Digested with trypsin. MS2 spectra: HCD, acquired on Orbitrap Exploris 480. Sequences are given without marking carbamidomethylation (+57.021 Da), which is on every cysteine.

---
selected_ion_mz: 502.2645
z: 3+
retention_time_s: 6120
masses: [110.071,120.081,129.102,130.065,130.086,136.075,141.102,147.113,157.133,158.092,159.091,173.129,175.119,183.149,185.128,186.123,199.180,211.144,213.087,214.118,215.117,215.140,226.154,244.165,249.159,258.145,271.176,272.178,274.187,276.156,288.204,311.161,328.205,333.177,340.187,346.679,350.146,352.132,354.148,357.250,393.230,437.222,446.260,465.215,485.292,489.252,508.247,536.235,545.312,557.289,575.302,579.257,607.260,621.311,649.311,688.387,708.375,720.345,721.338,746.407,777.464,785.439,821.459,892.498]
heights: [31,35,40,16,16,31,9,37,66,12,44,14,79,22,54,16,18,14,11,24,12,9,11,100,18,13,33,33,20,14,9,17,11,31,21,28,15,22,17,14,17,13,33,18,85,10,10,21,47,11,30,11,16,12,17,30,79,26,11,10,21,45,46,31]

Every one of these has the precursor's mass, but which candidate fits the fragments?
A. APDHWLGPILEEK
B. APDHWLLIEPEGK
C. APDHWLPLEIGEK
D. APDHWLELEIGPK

C; APDHWLPLEIGEK.

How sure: 99%
Ion assignments: {"110.071": "imm. H", "129.102": "y(1)-H2O", "130.086": "y(1)-NH3", "141.102": "a(2)", "147.113": "y(1)", "159.091": "imm. W", "215.117": "y(4)-NH3++", "258.145": "y(2)-H2O", "276.156": "y(2)", "333.177": "y(3)", "340.187": "int. PLE", "350.146": "int. PDH", "446.260": "y(4)", "557.289": "y(5)-H2O", "575.302": "y(5)", "607.260": "b(5)", "649.311": "int. PDHWL", "688.387": "y(6)", "708.375": "y(12)-H2O++", "720.345": "b(6)", "785.439": "y(7)"}